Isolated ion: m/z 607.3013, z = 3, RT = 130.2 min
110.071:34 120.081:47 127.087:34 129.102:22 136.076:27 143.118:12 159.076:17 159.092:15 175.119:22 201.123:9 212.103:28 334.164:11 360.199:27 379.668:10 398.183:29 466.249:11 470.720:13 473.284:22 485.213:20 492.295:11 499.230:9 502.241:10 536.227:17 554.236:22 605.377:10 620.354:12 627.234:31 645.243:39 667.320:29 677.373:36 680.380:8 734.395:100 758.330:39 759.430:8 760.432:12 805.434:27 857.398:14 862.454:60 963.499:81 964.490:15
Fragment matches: 175.119 y1, 360.199 y3, 473.284 y4, 620.354 y5, 677.373 y6, 734.395 y7, 805.434 y8, 862.454 y9, 963.499 y10, 212.103 b2, 398.183 b3, 485.213 b4, 645.243 b5, 758.330 b6, 857.398 b7, 627.234 b5-H2O, 127.087 a1, 159.076 internal TG, 201.123 internal VT, 120.081 imm F, 159.092 imm W
Shortlist:
#1 (cam)-PGWSC(cam)LVTGAGGFLGQR [likely]
Precursor neutral mass: 1818.882 Da

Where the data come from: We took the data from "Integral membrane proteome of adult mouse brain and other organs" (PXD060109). The material is from Mus musculus. Experimental condition: genotype: wild type; material: kidney; extract: integral membrane fraction (carbonate-extracted); time: adult. Proteins were subjected to digestion with trypsin.